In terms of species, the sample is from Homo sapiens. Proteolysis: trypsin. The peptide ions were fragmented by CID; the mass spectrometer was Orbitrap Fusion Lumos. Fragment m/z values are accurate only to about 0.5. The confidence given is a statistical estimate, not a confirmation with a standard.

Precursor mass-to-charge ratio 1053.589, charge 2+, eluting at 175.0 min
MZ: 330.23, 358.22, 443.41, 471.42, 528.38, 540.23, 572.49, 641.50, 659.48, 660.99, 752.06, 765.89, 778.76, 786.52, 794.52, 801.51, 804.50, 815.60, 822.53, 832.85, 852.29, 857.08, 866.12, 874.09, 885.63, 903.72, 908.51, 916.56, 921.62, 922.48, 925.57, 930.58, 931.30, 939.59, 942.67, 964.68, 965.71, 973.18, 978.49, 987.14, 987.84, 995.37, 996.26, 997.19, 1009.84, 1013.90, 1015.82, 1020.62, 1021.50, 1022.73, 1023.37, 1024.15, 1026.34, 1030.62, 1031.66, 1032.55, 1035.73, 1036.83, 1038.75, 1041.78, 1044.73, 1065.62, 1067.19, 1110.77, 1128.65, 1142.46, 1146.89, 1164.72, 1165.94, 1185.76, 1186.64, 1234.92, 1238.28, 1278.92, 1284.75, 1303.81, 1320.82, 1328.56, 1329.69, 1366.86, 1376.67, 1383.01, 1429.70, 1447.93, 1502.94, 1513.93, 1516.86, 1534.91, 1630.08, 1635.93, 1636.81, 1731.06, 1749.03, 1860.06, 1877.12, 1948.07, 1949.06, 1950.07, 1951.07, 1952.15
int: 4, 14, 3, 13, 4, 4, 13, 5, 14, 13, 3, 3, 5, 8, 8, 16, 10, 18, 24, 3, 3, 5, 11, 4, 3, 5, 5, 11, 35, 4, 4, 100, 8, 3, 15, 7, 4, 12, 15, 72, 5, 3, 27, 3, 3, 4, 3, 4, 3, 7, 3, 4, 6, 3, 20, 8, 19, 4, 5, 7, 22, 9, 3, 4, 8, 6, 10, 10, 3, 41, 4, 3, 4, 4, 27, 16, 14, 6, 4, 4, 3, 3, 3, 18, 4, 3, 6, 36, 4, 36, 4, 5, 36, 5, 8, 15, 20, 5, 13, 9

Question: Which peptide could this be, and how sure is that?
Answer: (tmt)-QLTSYVGSVRPLVTELD (99%)

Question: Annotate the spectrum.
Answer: 930.58 is b15++; 987.14 is b16++; 1185.76 is y11; 1749.03 is y16; 1635.93 is y15; 1534.91 is y14; 921.62 is b6; 1284.75 is y12; 822.53 is b5; 1044.73 is prec-H2O++; 1447.93 is y13; 815.60 is b13++; 1303.81 is b10-NH3; 942.67 is y8; 978.49 is b7; 358.22 is b1 or y3-H2O; 659.48 is b4; 1320.82 is b10; 660.99 is b10++; 572.49 is b3; 471.42 is b2; 866.12 is b14++ or y16-H2O++; 1164.72 is b9; 804.50 is b5-H2O; 1065.62 is b8; 786.52 is y7; 1128.65 is y10; 794.52 is a5; 1041.78 is y9; 1516.86 is y14-H2O; 903.72 is b6-H2O; 1860.06 is b15; 641.50 is b4-H2O; 1636.81 is y15 13C; 1502.94 is a12; 922.48 is b6 13C; 330.23 is a1; 1186.64 is y11 13C; 1110.77 is y10-H2O; 925.57 is y8-NH3; 1630.08 is b13; 443.41 is a2; 1513.93 is b12-NH3